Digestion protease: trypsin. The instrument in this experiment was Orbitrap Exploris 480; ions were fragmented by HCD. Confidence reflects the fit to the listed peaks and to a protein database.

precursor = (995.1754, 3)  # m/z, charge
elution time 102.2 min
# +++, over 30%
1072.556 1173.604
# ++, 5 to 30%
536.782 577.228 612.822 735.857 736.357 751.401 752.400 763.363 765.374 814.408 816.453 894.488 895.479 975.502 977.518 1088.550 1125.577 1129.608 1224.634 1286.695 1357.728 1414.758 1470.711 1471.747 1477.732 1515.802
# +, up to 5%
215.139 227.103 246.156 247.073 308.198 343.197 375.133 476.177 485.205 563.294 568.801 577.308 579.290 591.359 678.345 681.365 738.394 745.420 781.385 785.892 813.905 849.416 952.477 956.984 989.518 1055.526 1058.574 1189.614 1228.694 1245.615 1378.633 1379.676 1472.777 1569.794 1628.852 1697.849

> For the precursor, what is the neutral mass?
Mass (neutral) 2982.504 Da, computed as (m/z − 1.00728) × 3.

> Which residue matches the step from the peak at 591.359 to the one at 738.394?
A residue mass of 147.035, that of methionine (M) with oxidation, matches the observed gap of 147.035.

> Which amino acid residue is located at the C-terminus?
Arginine, R.

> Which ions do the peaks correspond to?
y2	246.16
y5	579.29
y6	765.37
y8	975.50
y9	1072.56
y9(2+)	536.78
y10	1173.60
y11	1286.70
y12	1357.73
y13	1414.76
y15	1628.85
b5	591.36
b6	738.39
b8	894.49
b11(2+)	577.31
b12	1224.63
b12(2+)	612.82
b13(2+)	678.35
b14	1470.71
b14(2+)	735.86
b15	1569.79
b16(2+)	813.91
b17	1697.85
b17(2+)	849.42
y9-17	1055.53
b9-18	977.52
b11-17(2+)	568.80
prec-17(3+)	989.52
int(LT)	215.14
int(MD)	247.07
int(PPL)	308.20
int(GALT)	343.20
int(GAMD)	375.13
b14(2+) 13C	736.36

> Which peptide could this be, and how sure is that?
#1 ILNHLM[+15.9949]GVTTGAMDVGALTPPLWGFEAR (prob. 99%)